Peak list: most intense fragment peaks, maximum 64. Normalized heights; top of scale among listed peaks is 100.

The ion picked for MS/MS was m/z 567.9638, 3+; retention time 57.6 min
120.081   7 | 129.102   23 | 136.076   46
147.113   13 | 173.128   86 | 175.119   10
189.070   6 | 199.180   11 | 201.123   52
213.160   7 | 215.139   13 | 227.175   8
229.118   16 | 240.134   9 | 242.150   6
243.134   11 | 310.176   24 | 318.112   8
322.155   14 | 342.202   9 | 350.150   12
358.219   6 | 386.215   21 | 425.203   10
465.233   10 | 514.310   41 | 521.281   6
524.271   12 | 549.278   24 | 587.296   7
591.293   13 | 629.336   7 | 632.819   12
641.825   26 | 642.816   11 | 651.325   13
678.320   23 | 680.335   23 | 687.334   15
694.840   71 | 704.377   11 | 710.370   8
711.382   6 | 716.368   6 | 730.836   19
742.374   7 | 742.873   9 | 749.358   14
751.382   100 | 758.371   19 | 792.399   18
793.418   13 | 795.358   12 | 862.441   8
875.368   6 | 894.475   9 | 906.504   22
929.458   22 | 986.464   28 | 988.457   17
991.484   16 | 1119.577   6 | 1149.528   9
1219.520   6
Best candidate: SLLSQMLHYDPNKR
Certainty: high, 99%
Runners-up: -
Chemical formula: C74H120N22O22S | Cleavages seen: 9 of 13 | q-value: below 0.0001 | Protein: Cyclin-dependent kinase 2 (CDK2, P24941) | Organism: Homo sapiens | Neutral mass: 1700.870 Da | Order not fixed by the main ion series: S1-L2, M6-L7, P11-K13
Peak assignments:
120.081   7 [?] | 129.102   23 [?] | 136.076   46 [Y immonium]
147.113   13 [?] | 173.128   86 [a2] | 175.119   10 [y1]
189.070   6 [?] | 199.180   11 [LL-CO internal] | 201.123   52 [b2]
213.160   7 [?] | 215.139   13 [?] | 227.175   8 [LL internal]
229.118   16 [?] | 240.134   9 [?] | 242.150   6 [?]
243.134   11 [?] | 310.176   24 [?] | 318.112   8 [?]
322.155   14 [?] | 342.202   9 [?] | 350.150   12 [?]
358.219   6 [?] | 386.215   21 [?] | 425.203   10 [?]
465.233   10 [y7²⁺] | 514.310   41 [y4] | 521.281   6 [?]
524.271   12 [?] | 549.278   24 [?] | 587.296   7 [y9²⁺]
591.293   13 [?] | 629.336   7 [y5] | 632.819   12 [?]
641.825   26 [?] | 642.816   11 [y10-NH3²⁺] | 651.325   13 [y10²⁺]
678.320   23 [?] | 680.335   23 [?] | 687.334   15 [?]
694.840   71 [y11²⁺] | 704.377   11 [?] | 710.370   8 [?]
711.382   6 [?] | 716.368   6 [?] | 730.836   19 [?]
742.374   7 [y12-H2O²⁺] | 742.873   9 [y12-NH3²⁺] | 749.358   14 [?]
751.382   100 [y12²⁺] | 758.371   19 [?] | 792.399   18 [y6]
793.418   13 [?] | 795.358   12 [?] | 862.441   8 [?]
875.368   6 [?] | 894.475   9 [?] | 906.504   22 [?]
929.458   22 [y7] | 986.464   28 [?] | 988.457   17 [?]
991.484   16 [?] | 1119.577   6 [?] | 1149.528   9 [?]
1219.520   6 [?]

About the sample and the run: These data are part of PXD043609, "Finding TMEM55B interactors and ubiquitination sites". Source organism: Homo sapiens. The sample: strain: U2OS; material: cells; genotype: overexpression of TMEM55B-GFP; extract: GFP immunoprecipitation, gel bands. Enzymatic digestion was performed using trypsin. Which instrument and fragmentation? Orbitrap Fusion Lumos and HCD.